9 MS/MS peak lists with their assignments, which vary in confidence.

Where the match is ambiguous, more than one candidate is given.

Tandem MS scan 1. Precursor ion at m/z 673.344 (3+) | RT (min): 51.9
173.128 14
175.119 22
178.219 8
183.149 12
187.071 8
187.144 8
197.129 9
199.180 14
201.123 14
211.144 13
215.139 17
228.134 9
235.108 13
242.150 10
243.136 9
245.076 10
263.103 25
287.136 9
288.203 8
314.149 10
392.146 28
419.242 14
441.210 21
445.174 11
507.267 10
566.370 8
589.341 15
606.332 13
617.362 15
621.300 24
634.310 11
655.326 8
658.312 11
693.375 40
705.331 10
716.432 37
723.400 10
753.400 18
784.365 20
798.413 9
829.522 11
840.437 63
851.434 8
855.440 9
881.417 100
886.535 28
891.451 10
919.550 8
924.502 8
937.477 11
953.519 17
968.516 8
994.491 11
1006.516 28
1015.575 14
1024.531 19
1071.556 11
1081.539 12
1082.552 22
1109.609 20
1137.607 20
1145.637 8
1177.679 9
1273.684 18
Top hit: YRPLYPFSLPYSDFPR
Assignment confidence: almost certain
Formula: C99H136N22O24 | Matched intensity: 34% | Bonds covered: 8 of 15
Fragment assignments:
173.128 14 ?
175.119 22 y1
178.219 8 ?
183.149 12 ?
187.071 8 ?
187.144 8 ?
197.129 9 ?
199.180 14 ?
201.123 14 ?
211.144 13 ?
215.139 17 ?
228.134 9 ?
235.108 13 ?
242.150 10 ?
243.136 9 ?
245.076 10 ?
263.103 25 ?
287.136 9 ?
288.203 8 ?
314.149 10 ?
392.146 28 ?
419.242 14 y3
441.210 21 y7++
445.174 11 ?
507.267 10 ?
566.370 8 ?
589.341 15 ?
606.332 13 ?
617.362 15 ?
621.300 24 y5
634.310 11 ?
655.326 8 ?
658.312 11 ?
693.375 40 b5
705.331 10 ?
716.432 37 ?
723.400 10 ?
753.400 18 ?
784.365 20 y6
798.413 9 ?
829.522 11 ?
840.437 63 ?
851.434 8 ?
855.440 9 ?
881.417 100 y7
886.535 28 ?
891.451 10 ?
919.550 8 ?
924.502 8 ?
937.477 11 ?
953.519 17 ?
968.516 8 ?
994.491 11 y8
1006.516 28 b8-H2O
1015.575 14 ?
1024.531 19 b8
1071.556 11 ?
1081.539 12 y9
1082.552 22 ?
1109.609 20 a9
1137.607 20 b9
1145.637 8 ?
1177.679 9 ?
1273.684 18 ?

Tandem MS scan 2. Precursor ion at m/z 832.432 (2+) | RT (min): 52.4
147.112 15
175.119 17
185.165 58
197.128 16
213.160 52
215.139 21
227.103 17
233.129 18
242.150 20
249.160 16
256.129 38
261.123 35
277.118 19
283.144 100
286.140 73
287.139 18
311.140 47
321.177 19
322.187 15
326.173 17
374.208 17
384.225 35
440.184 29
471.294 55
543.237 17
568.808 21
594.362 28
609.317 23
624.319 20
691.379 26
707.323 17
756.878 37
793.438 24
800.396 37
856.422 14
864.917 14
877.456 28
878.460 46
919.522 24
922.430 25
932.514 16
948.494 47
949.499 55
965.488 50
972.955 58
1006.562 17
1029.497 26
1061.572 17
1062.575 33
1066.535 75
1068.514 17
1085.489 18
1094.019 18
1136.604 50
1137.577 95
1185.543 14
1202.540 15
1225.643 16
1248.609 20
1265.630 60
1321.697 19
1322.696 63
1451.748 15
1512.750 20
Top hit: ADVIQATGDAIC[+71.0371]IFR
Assignment confidence: more likely than not
Fragment assignments:
147.112 15 ?
175.119 17 y1
185.165 58 ?
197.128 16 ?
213.160 52 ?
215.139 21 ?
227.103 17 ?
233.129 18 ?
242.150 20 ?
249.160 16 ?
256.129 38 ?
261.123 35 ?
277.118 19 ?
283.144 100 ?
286.140 73 b3
287.139 18 ?
311.140 47 ?
321.177 19 ?
322.187 15 y2
326.173 17 ?
374.208 17 ?
384.225 35 ?
440.184 29 ?
471.294 55 ?
543.237 17 ?
568.808 21 ?
594.362 28 ?
609.317 23 y4
624.319 20 y11-H2O++
691.379 26 ?
707.323 17 ?
756.878 37 ?
793.438 24 y6
800.396 37 ?
856.422 14 ?
864.917 14 ?
877.456 28 ?
878.460 46 ?
919.522 24 ?
922.430 25 ?
932.514 16 ?
948.494 47 ?
949.499 55 ?
965.488 50 y8
972.955 58 ?
1006.562 17 ?
1029.497 26 ?
1061.572 17 ?
1062.575 33 ?
1066.535 75 y9
1068.514 17 ?
1085.489 18 ?
1094.019 18 ?
1136.604 50 ?
1137.577 95 y10
1185.543 14 ?
1202.540 15 ?
1225.643 16 ?
1248.609 20 y11-NH3
1265.630 60 y11
1321.697 19 ?
1322.696 63 ?
1451.748 15 ?
1512.750 20 ?

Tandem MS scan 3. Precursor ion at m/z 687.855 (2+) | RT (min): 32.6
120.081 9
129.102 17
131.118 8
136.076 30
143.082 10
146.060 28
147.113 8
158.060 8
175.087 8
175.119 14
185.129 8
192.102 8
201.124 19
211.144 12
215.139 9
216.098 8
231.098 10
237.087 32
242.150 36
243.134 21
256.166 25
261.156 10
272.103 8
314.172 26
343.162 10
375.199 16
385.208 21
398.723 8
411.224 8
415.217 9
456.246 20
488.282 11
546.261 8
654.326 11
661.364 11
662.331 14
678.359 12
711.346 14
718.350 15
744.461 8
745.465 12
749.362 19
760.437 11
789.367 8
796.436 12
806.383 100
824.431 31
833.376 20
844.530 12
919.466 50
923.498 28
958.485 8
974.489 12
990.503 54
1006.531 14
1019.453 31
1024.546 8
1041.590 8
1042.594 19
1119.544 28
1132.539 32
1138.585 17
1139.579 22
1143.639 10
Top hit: AALEALGSC[+71.0371]LNNK
Assignment confidence: highly likely
Formula: C57H99N17O20S | Matched intensity: 41% | Bonds covered: 11 of 12
Fragment assignments:
120.081 9 ?
129.102 17 y1-H2O
131.118 8 ?
136.076 30 ?
143.082 10 b2
146.060 28 ?
147.113 8 y1
158.060 8 ?
175.087 8 ?
175.119 14 ?
185.129 8 ?
192.102 8 ?
201.124 19 ?
211.144 12 ?
215.139 9 ?
216.098 8 ?
231.098 10 ?
237.087 32 ?
242.150 36 int(ALG)
243.134 21 ?
256.166 25 b3
261.156 10 y2
272.103 8 ?
314.172 26 int(ALE)
343.162 10 ?
375.199 16 y3
385.208 21 b4
398.723 8 ?
411.224 8 ?
415.217 9 ?
456.246 20 b5
488.282 11 y4
546.261 8 ?
654.326 11 ?
661.364 11 ?
662.331 14 y5
678.359 12 ?
711.346 14 ?
718.350 15 ?
744.461 8 ?
745.465 12 ?
749.362 19 y6
760.437 11 ?
789.367 8 ?
796.436 12 ?
806.383 100 y7
824.431 31 ?
833.376 20 ?
844.530 12 ?
919.466 50 y8
923.498 28 ?
958.485 8 ?
974.489 12 ?
990.503 54 y9
1006.531 14 ?
1019.453 31 ?
1024.546 8 ?
1041.590 8 ?
1042.594 19 ?
1119.544 28 y10
1132.539 32 ?
1138.585 17 ?
1139.579 22 ?
1143.639 10 ?

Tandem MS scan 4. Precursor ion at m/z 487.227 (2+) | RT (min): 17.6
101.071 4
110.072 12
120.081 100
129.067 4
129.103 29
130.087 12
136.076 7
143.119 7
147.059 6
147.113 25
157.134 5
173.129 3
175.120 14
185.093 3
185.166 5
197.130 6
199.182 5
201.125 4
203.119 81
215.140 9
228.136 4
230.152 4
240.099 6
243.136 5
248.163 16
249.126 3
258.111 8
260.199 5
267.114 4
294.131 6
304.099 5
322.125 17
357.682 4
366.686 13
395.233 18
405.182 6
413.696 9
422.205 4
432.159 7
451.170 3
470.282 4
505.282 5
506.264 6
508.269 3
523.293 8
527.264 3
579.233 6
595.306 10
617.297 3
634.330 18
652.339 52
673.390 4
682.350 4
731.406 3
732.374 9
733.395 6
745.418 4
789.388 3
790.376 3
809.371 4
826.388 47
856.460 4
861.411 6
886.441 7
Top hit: unidentified

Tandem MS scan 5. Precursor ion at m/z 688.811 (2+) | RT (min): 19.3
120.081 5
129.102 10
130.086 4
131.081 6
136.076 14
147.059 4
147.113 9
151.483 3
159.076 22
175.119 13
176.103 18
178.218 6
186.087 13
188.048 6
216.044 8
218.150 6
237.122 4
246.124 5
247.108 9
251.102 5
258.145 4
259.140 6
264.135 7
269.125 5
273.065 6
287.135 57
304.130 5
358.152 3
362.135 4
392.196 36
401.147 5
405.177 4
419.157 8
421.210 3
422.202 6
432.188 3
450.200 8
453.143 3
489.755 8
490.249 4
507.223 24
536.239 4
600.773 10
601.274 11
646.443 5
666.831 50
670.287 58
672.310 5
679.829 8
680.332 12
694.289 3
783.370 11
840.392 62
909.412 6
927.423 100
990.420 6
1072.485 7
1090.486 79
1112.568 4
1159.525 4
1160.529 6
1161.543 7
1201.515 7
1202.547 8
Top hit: TGQYSGIYDC[+71.0371]AK
Assignment confidence: more likely than not
Fragment assignments:
120.081 5 ?
129.102 10 y1-H2O
130.086 4 y1-NH3
131.081 6 a2
136.076 14 imm. Y
147.059 4 ?
147.113 9 y1
151.483 3 ?
159.076 22 b2
175.119 13 ?
176.103 18 ?
178.218 6 ?
186.087 13 int(GQ)
188.048 6 ?
216.044 8 ?
218.150 6 y2
237.122 4 ?
246.124 5 ?
247.108 9 ?
251.102 5 int(YS)
258.145 4 int(SGI)
259.140 6 a3
264.135 7 ?
269.125 5 b3-H2O
273.065 6 ?
287.135 57 b3
304.130 5 ?
358.152 3 ?
362.135 4 ?
392.196 36 y3
401.147 5 ?
405.177 4 ?
419.157 8 ?
421.210 3 int(YSGI)
422.202 6 a4
432.188 3 b4-H2O
450.200 8 b4
453.143 3 int(YDC[+71.0371])
489.755 8 ?
490.249 4 ?
507.223 24 y4
536.239 4 ?
600.773 10 y10-H2O++
601.274 11 y10-H2O++ M+1
646.443 5 ?
666.831 50 ?
670.287 58 y5
672.310 5 ?
679.829 8 ?
680.332 12 ?
694.289 3 ?
783.370 11 y6
840.392 62 y7
909.412 6 y8-H2O
927.423 100 y8
990.420 6 ?
1072.485 7 y9-H2O
1090.486 79 y9
1112.568 4 ?
1159.525 4 ?
1160.529 6 ?
1161.543 7 ?
1201.515 7 y10-NH3
1202.547 8 ?

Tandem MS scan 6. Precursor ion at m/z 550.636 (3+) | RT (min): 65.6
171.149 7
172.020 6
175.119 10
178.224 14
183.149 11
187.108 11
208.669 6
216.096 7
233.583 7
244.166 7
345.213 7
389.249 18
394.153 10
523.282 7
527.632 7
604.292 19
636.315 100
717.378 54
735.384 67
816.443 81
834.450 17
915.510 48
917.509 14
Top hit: C[+39.9949]LHPLLVVVSC[+57.0215]LTR
Assignment confidence: more likely than not
Fragment assignments:
171.149 7 ?
172.020 6 ?
175.119 10 y1
178.224 14 ?
183.149 11 ?
187.108 11 int(VS)
208.669 6 ?
216.096 7 ?
233.583 7 ?
244.166 7 ?
345.213 7 ?
389.249 18 y3
394.153 10 b3
523.282 7 ?
527.632 7 ?
604.292 19 b5
636.315 100 y5
717.378 54 b6
735.384 67 y6
816.443 81 b7
834.450 17 y7
915.510 48 b8
917.509 14 ?

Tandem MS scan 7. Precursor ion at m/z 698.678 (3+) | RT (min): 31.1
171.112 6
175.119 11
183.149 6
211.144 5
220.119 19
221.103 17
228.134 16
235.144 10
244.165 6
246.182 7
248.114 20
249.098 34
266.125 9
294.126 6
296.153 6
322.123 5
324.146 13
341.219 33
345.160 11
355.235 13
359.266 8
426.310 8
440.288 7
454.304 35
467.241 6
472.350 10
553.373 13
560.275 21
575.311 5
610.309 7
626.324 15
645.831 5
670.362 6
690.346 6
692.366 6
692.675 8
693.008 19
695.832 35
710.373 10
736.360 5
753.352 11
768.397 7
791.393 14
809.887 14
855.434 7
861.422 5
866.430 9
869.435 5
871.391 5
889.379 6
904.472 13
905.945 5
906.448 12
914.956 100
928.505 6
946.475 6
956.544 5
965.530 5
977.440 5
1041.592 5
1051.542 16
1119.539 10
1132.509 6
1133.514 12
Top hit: QHPLLDGVDGEC[+71.0371]PFPSRR
Assignment confidence: less likely
Fragment assignments:
171.112 6 ?
175.119 11 y1
183.149 6 int(PL-CO)
211.144 5 int(PL)
220.119 19 ?
221.103 17 ?
228.134 16 ?
235.144 10 ?
244.165 6 ?
246.182 7 ?
248.114 20 b2-H2O
249.098 34 b2-NH3
266.125 9 b2
294.126 6 ?
296.153 6 ?
322.123 5 ?
324.146 13 ?
341.219 33 ?
345.160 11 ?
355.235 13 ?
359.266 8 ?
426.310 8 ?
440.288 7 ?
454.304 35 ?
467.241 6 y7++
472.350 10 ?
553.373 13 ?
560.275 21 y9++
575.311 5 ?
610.309 7 y16+++
626.324 15 ?
645.831 5 ?
670.362 6 ?
690.346 6 ?
692.366 6 ?
692.675 8 precursor-H2O+++
693.008 19 precursor-NH3+++
695.832 35 y12++
710.373 10 ?
736.360 5 ?
753.352 11 y13++
768.397 7 ?
791.393 14 ?
809.887 14 y14++
855.434 7 ?
861.422 5 ?
866.430 9 y15++
869.435 5 ?
871.391 5 ?
889.379 6 ?
904.472 13 ?
905.945 5 y16-H2O++
906.448 12 y16-NH3++
914.956 100 y16++
928.505 6 ?
946.475 6 ?
956.544 5 ?
965.530 5 ?
977.440 5 ?
1041.592 5 ?
1051.542 16 ?
1119.539 10 y9
1132.509 6 ?
1133.514 12 ?

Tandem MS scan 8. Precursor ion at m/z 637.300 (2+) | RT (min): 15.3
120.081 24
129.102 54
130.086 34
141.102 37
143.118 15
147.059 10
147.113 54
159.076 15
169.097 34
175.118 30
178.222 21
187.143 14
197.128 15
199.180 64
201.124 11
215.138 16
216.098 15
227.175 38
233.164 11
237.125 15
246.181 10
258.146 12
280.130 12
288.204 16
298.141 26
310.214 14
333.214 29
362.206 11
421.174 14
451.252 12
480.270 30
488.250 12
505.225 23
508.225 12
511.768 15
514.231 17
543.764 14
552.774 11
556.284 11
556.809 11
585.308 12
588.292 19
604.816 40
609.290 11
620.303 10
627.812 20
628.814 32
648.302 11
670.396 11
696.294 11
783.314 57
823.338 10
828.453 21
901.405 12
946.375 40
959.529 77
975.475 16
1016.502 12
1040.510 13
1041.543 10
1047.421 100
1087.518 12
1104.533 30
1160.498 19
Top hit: ILTYSC[+71.0371]C[+57.0215]SQK
Assignment confidence: more likely than not
Fragment assignments:
120.081 24 ?
129.102 54 y1-H2O
130.086 34 y1-NH3
141.102 37 ?
143.118 15 ?
147.059 10 ?
147.113 54 y1
159.076 15 ?
169.097 34 ?
175.118 30 ?
178.222 21 ?
187.143 14 ?
197.128 15 ?
199.180 64 a2
201.124 11 ?
215.138 16 ?
216.098 15 ?
227.175 38 b2
233.164 11 ?
237.125 15 ?
246.181 10 ?
258.146 12 y2-NH3
280.130 12 ?
288.204 16 ?
298.141 26 ?
310.214 14 b3-H2O
333.214 29 ?
362.206 11 y3
421.174 14 ?
451.252 12 ?
480.270 30 ?
488.250 12 ?
505.225 23 ?
508.225 12 ?
511.768 15 ?
514.231 17 ?
543.764 14 ?
552.774 11 ?
556.284 11 ?
556.809 11 ?
585.308 12 ?
588.292 19 ?
604.816 40 ?
609.290 11 ?
620.303 10 ?
627.812 20 ?
628.814 32 ?
648.302 11 ?
670.396 11 ?
696.294 11 ?
783.314 57 y6
823.338 10 ?
828.453 21 ?
901.405 12 ?
946.375 40 y7
959.529 77 ?
975.475 16 ?
1016.502 12 ?
1040.510 13 ?
1041.543 10 ?
1047.421 100 y8
1087.518 12 ?
1104.533 30 ?
1160.498 19 y9

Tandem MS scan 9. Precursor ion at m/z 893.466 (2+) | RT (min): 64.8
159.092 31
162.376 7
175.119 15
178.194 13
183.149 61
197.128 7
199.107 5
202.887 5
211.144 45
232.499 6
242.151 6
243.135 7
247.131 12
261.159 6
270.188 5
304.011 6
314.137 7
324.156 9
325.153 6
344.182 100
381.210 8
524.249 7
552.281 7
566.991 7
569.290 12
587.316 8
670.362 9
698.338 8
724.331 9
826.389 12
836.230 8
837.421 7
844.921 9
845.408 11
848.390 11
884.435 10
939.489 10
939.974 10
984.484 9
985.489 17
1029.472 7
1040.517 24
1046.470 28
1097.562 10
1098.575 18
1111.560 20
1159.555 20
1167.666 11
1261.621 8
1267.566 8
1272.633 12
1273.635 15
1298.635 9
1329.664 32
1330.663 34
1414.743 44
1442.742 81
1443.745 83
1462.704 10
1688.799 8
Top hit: no confident match

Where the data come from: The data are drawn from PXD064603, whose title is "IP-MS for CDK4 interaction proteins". The analysed material came from Homo sapiens. Experimental condition: strain: HEK-293T; material: cells; genotype: Flag empty vector; treatment: anti-Flag immunoprecipitation; time: 48 h after transfection; extract: Flag M2-agarose pull-down, SDS-PAGE. The enzyme used for digestion was trypsin. Instrument: Orbitrap Fusion Lumos, HCD.